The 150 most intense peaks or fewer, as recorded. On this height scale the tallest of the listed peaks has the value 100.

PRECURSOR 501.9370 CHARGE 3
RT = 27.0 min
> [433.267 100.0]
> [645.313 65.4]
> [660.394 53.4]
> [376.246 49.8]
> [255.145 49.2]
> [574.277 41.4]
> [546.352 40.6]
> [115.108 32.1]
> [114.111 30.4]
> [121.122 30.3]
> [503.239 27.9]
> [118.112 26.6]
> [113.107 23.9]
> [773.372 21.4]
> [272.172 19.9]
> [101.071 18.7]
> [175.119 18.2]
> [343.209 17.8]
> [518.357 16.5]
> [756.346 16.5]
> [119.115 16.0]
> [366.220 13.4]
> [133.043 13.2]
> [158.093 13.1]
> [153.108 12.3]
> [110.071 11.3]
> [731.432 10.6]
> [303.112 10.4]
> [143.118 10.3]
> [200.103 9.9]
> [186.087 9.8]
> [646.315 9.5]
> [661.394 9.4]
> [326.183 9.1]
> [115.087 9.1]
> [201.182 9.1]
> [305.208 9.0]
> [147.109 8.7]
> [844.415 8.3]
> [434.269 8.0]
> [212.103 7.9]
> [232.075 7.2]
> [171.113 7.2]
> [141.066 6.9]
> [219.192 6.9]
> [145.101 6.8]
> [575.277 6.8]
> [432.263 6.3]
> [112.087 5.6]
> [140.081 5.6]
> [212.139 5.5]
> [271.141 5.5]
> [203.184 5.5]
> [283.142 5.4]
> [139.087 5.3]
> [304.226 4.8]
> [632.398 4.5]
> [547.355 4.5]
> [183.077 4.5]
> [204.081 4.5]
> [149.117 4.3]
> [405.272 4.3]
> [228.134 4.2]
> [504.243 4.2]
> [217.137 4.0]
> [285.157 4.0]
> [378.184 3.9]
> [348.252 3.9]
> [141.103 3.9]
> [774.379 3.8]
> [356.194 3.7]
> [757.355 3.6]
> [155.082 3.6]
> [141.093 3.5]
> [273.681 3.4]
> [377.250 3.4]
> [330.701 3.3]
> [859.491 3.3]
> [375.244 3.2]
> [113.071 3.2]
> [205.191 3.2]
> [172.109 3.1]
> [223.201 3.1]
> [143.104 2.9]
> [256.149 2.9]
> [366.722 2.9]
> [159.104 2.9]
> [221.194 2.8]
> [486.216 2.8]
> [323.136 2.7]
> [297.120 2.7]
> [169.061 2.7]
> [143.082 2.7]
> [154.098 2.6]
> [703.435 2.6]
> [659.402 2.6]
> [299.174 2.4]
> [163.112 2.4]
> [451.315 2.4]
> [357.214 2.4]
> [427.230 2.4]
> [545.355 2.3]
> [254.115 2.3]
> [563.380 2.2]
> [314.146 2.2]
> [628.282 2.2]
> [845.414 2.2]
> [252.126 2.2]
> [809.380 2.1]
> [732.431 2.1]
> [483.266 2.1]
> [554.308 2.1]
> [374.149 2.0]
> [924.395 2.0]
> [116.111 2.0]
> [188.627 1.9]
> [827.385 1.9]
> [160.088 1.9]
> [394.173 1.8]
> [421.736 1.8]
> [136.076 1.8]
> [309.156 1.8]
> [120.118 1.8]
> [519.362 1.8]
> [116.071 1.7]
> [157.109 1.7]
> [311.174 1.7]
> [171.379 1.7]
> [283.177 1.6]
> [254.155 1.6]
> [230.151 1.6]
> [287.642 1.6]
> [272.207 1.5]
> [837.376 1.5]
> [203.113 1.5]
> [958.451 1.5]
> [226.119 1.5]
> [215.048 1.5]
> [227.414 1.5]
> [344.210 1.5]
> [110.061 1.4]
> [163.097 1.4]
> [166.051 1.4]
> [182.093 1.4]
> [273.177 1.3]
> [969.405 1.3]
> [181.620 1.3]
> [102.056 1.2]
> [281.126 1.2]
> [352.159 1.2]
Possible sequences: {"(itraq8)-AGLNAQAAC(cam)APR": "99%"}
Mods: an iTRAQ 8-plex tag on the N-terminus and carbamidomethylation on C9
Error: -2.6 ppm
Intensity explained: 76%
Backbone bonds with an ion: 11 of 11
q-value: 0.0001
Neutral mass: 1502.789 Da
Residues whose order the peaks leave open: none
Matched peaks: 175.119 y1, 272.172 y2, 343.209 y3, 172.109 y3++, 252.126 y4++, 574.277 y5, 287.642 y5++, 645.313 y6, 773.372 y7, 844.415 y8, 958.451 y9, 376.246 b1, 433.267 b2, 546.352 b3, 660.394 b4, 731.432 b5, 859.491 b6, 157.109 y1-H2O, 158.093 y1-NH3, 255.145 y2-NH3, 326.183 y3-NH3, 486.216 y4-NH3, 628.282 y6-NH3, 756.346 y7-NH3, 827.385 y8-NH3, 348.252 a1, 405.272 a2, 518.357 a3, 632.398 a4, 703.435 a5, 115.087 internal AA-CO, 143.082 internal AA, 143.118 internal GL-CO, 171.113 internal GL, 186.087 internal NA, 200.103 internal AQ, 204.081 internal AC(cam)-CO, 228.134 internal LN, 232.075 internal AC(cam), 271.141 internal AQA, 285.157 internal GLN, 299.174 internal LNA, 303.112 internal AAC(cam), 314.146 internal NAQ, 356.194 internal GLNA, 374.149 internal AAC(cam)A, 427.230 internal LNAQ, 101.071 imm Q, 112.087 imm R-NH3, 133.043 imm C(cam), 113.107 tag reporter, 114.111 tag reporter, 115.108 tag reporter, 116.111 tag reporter, 118.112 tag reporter, 119.115 tag reporter, 120.118 tag reporter, 121.122 tag reporter, 256.149 y2-NH3 isotope, 273.177 y2 isotope, 344.210 y3 isotope, 377.250 b1 isotope, 434.269 b2 isotope, 519.362 a3 isotope, 547.355 b3 isotope, 575.277 y5 isotope, 646.315 y6 isotope, 661.394 b4 isotope, 732.431 b5 isotope, 757.355 y7-NH3 isotope, 774.379 y7 isotope, 845.414 y8 isotope

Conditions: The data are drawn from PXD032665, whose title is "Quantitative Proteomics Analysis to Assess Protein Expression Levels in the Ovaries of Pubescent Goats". Sample from Capra hircus. Sample conditions: strain: Anhui white goat; material: ovary; itraq mix: prepubertal and pubertal ovaries. The digesting enzyme was trypsin. Acquisition instrument: Q Exactive HF.